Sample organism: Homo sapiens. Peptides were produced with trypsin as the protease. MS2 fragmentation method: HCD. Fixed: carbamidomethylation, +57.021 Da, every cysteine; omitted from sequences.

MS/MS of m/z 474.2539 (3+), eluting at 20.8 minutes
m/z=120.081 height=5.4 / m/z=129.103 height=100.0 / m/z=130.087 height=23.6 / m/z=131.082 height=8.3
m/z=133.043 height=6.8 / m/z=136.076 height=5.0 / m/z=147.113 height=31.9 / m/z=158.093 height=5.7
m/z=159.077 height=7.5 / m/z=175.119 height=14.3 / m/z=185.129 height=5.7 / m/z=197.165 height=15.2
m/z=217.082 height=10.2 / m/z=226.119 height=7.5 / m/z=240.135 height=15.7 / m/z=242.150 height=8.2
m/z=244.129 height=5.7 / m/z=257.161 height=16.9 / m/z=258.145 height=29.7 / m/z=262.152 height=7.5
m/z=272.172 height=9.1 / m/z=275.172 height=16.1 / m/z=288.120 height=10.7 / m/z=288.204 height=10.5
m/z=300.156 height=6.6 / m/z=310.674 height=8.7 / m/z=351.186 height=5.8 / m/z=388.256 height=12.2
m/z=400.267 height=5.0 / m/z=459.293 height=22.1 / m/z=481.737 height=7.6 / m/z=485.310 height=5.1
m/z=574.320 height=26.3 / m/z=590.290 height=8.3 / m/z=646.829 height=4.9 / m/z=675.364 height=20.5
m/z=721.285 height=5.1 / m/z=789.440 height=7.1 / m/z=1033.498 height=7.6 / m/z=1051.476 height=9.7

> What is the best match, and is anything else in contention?
1. KIKDCTTDALQK: 0.99

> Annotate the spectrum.
| m/z | ion |
|---|---|
| 129.103 | y1-18 |
| 147.113 | y1 |
| 258.145 | y2-17 |
| 574.320 | y5 |
| 130.087 | y1-17 |
| 459.293 | y4 |
| 675.364 | y6 |
| 257.161 | y2-18 |
| 275.172 | y2 |
| 388.256 | y3 |
| 288.120 | internal-TDA |
| 217.082 | internal-TD |
| 1051.476 | y9 |
| 590.290 | y10^2+ |
| 242.150 | internal-LQ |
| 1033.498 | b9 |
| 481.737 | b8^2+ |
| 133.043 | imm(C(cam)) |
| 300.156 | internal-DAL |
| 244.129 | internal-KD |
| 185.129 | internal-AL |
| 485.310 | b4 |
| 646.829 | y11^2+ |